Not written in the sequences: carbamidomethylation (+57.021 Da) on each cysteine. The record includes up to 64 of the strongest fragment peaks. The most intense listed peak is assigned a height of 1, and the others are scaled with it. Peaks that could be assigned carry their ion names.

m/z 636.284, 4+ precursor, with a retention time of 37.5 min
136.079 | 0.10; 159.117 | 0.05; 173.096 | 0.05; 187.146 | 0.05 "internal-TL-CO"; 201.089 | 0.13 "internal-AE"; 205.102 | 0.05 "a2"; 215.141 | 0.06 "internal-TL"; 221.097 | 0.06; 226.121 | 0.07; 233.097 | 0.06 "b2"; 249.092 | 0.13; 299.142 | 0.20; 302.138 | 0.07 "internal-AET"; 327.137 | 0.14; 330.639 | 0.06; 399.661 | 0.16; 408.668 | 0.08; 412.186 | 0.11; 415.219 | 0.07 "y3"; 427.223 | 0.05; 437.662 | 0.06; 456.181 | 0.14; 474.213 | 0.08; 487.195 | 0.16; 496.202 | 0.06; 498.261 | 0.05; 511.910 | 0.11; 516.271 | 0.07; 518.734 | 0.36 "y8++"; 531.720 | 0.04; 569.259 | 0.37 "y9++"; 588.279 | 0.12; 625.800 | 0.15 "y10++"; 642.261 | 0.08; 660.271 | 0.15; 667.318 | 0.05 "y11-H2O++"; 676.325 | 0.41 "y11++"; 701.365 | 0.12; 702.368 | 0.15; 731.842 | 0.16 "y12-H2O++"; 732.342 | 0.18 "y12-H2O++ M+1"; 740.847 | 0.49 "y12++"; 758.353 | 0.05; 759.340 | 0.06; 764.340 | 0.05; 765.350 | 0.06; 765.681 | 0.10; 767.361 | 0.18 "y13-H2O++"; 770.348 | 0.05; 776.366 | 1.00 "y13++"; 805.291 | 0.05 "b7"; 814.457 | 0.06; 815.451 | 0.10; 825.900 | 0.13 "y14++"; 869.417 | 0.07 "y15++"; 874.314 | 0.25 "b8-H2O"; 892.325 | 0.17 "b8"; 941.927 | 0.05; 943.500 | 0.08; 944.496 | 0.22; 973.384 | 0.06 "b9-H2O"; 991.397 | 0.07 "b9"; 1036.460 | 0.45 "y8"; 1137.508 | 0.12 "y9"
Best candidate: MTPQ[Deamidated]GECSVAETLTPEEEHHMK
P(correct): 0.90
Mods: deamidation on Q4; Chemical formula: C104H164N28O40S3; Calculated monoisotopic mass: 2541.0822 Da; Protein's organism: Homo sapiens; Order not shown by the fragments: M1-T2, P3-C7, P15-H19, H20-K22

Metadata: Sample species: Homo sapiens. The digestion used trypsin. Fragmentation used: HCD.